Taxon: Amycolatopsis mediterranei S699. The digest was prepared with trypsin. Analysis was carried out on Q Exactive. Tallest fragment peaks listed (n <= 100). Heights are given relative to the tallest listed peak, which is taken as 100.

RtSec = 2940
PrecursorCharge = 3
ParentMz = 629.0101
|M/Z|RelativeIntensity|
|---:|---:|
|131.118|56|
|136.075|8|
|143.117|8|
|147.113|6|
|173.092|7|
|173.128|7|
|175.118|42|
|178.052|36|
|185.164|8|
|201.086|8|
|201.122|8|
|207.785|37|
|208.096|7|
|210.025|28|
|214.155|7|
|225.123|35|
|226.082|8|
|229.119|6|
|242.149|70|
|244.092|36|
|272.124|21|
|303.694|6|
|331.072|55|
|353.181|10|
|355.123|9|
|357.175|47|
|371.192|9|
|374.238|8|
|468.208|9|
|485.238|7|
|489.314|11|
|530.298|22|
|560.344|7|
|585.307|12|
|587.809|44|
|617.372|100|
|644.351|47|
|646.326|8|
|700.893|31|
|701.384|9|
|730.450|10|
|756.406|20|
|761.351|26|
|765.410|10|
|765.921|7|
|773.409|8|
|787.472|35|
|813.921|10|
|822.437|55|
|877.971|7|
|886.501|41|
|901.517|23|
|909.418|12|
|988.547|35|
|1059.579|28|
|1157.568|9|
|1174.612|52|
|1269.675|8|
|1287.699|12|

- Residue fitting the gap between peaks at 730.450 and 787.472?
  The gap comes to 57.022. The residue that fits is glycine (G), residue mass 57.021.

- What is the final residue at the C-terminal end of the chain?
  R = arginine.

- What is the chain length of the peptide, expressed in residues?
  Number of residues: 18.

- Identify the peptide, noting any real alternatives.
  LQNELLDASNGLGASVKR (confidence 0.99)

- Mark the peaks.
  - y1, 175.118
- y4, 489.314
- y5, 560.344
- y6, 617.372
- y7, 730.450
- y8, 787.472
- y9, 901.517
- y10, 988.547
- y11, 1059.579
- y11++, 530.298
- y12, 1174.612
- y12++, 587.809
- y13, 1287.699
- y13++, 644.351
- y14++, 700.893
- y15++, 765.410
- y16++, 822.437
- b2, 242.149
- b4, 485.238
- y12-NH3, 1157.568
- y13-H2O, 1269.675
- y15-H2O++, 756.406
- y16-NH3++, 813.921
- b2-NH3, 225.123
- b4-NH3, 468.208
- a2, 214.155
- LD-CO internal, 201.122
- NE-H2O internal, 226.082
- LD internal, 229.119
- NE internal, 244.092
- NEL internal, 357.175

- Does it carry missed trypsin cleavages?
  It contains 1, located after K17.

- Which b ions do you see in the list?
  b2 and b4.

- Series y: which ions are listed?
  y1, y4, y5, y6, y7, y8, y9, y10, y11, y12, y13, y14, y15 and y16.